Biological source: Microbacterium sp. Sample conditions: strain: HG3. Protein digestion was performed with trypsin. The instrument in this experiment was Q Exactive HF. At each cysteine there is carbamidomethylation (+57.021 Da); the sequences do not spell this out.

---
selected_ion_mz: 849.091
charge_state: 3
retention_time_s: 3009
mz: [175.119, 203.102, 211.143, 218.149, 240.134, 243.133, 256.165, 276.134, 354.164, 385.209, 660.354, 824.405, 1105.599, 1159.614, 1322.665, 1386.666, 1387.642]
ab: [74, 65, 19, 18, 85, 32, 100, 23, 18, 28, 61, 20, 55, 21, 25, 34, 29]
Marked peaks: {"y2": 218.15, "y12": 1386.67, "b3": 256.17, "b4": 385.21, "y12-64": 1322.67}
Peptide: AALEKFQELEPDENPRAELM(ox)AK
Est. probability: 60%
Measured neutral mass: 2544.251 Da